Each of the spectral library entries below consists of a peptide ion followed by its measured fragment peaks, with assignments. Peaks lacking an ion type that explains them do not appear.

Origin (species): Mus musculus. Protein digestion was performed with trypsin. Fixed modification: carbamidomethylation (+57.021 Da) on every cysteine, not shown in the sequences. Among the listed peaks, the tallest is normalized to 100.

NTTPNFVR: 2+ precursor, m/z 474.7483
peak 120.081 / 2 = Imm-F; peak 175.120 / 16 = y1; peak 188.103 / 15 = a2; peak 198.087 / 7 = b2-H2O; peak 199.071 / 6 = b2-NH3
peak 212.103 / 7 = int(PN); peak 216.098 / 26 = b2; peak 274.187 / 5 = y2; peak 299.135 / 6 = b3-H2O; peak 300.118 / 2 = b3-NH3
peak 308.164 / 3 = y5-NH3²⁺; peak 316.679 / 20 = y5²⁺; peak 358.198 / 8 = y6-H2O²⁺; peak 359.171 / 4 = int(PNF); peak 367.203 / 3 = y6²⁺
peak 421.259 / 6 = y3; peak 458.237 / 2 = int(PNFV); peak 518.273 / 4 = y4-NH3; peak 535.298 / 11 = y4; peak 615.326 / 6 = y5-NH3
peak 632.350 / 100 = y5; peak 715.391 / 2 = y6-H2O; peak 716.371 / 2 = y6-NH3; peak 733.398 / 31 = y6; peak 834.444 / 2 = y7
Confidence: very high

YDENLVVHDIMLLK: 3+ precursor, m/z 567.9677
peak 102.055 / 2 = Imm-E; peak 104.053 / 2 = Imm-M; peak 110.072 / 7 = Imm-H; peak 129.102 / 11 = y1-H2O; peak 130.086 / 11 = y1-NH3
peak 136.076 / 100 = Imm-Y; peak 147.113 / 14 = y1; peak 200.139 / 3 = int(NL-CO); peak 217.081 / 3 = int(DE-CO); peak 226.082 / 3 = int(EN-H2O)
peak 228.134 / 4 = int(NL); peak 237.134 / 2 = int(VH); peak 244.093 / 6 = int(EN); peak 245.076 / 6 = int(DE); peak 251.103 / 12 = a2
peak 253.092 / 2 = int(HD); peak 260.197 / 7 = y2; peak 279.098 / 11 = b2; peak 327.205 / 2 = int(NLV); peak 339.167 / 3 = int(ENL-H2O)
peak 352.162 / 3 = int(VHD); peak 357.177 / 5 = int(ENL); peak 359.120 / 13 = int(DEN); peak 373.281 / 3 = y3; peak 435.250 / 7 = y7²⁺
peak 472.202 / 6 = int(DENL); peak 484.784 / 4 = y8²⁺; peak 497.216 / 2 = int(HDIM); peak 504.320 / 4 = y4; peak 617.406 / 4 = y5
peak 732.431 / 7 = y6; peak 769.914 / 4 = y13²⁺; peak 869.490 / 13 = y7; peak 968.557 / 12 = y8; peak 1067.629 / 6 = y9
Confidence: very high

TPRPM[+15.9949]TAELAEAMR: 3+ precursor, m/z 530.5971
peak 102.055 / 22 = Imm-E; peak 158.092 / 12 = y1-NH3; peak 171.113 / 7 = a2; peak 173.092 / 10 = int(TA); peak 175.119 / 53 = y1
peak 201.087 / 15 = int(AE); peak 289.133 / 11 = y2-NH3; peak 300.151 / 22 = b5²⁺; peak 306.159 / 7 = y2; peak 341.670 / 28 = b6-H2O²⁺
peak 350.676 / 26 = b6²⁺; peak 377.195 / 52 = y3; peak 386.194 / 14 = b7²⁺; peak 441.712 / 7 = b8-H2O²⁺; peak 450.714 / 17 = b8²⁺
peak 506.239 / 59 = y4; peak 577.274 / 100 = y5; peak 599.297 / 17 = b5; peak 672.346 / 9 = y6-H2O; peak 682.333 / 11 = b6-H2O
peak 690.360 / 55 = y6; peak 700.342 / 24 = b6; peak 712.869 / 9 = y13-CH4SO²⁺; peak 744.869 / 9 = y13²⁺; peak 771.381 / 18 = b7
peak 801.393 / 12 = y7-H2O; peak 819.403 / 59 = y7; peak 872.436 / 8 = y8-H2O; peak 900.424 / 56 = b8; peak 1013.508 / 8 = b9
Confidence: very high

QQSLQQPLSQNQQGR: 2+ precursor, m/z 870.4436
peak 101.071 / 7 = a1; peak 173.128 / 3 = int(SL-CO); peak 175.119 / 5 = y1; peak 201.122 / 4 = int(SL); peak 232.140 / 6 = y2
peak 239.113 / 10 = b2-H2O; peak 240.097 / 14 = b2-NH3; peak 242.148 / 4 = int(LQ); peak 257.124 / 21 = b2; peak 326.146 / 7 = b3-H2O
peak 327.129 / 20 = b3-NH3; peak 329.182 / 6 = int(QSL); peak 344.157 / 6 = b3; peak 360.198 / 5 = y3; peak 439.228 / 7 = b4-H2O
peak 440.214 / 13 = b4-NH3; peak 457.236 / 6 = b4; peak 488.257 / 4 = y4; peak 514.265 / 2 = y9²⁺; peak 567.283 / 7 = b5-H2O
peak 568.271 / 7 = b5-NH3; peak 569.288 / 3 = y10-H2O²⁺; peak 585.294 / 5 = b5; peak 602.302 / 8 = y5; peak 668.338 / 2 = int(PLSQNQ)
peak 695.346 / 8 = b6-H2O; peak 696.331 / 7 = b6-NH3; peak 713.350 / 4 = b6; peak 730.357 / 7 = y6; peak 817.390 / 21 = y7
peak 861.436 / 23 = p-H2O²⁺; peak 930.473 / 5 = y8; peak 1010.491 / 7 = y9-NH3; peak 1027.527 / 100 = y9; peak 1155.589 / 25 = y10
peak 1266.630 / 8 = y11-NH3; peak 1283.639 / 14 = y11; peak 1396.735 / 7 = y12; peak 1483.756 / 11 = y13
Confidence: very high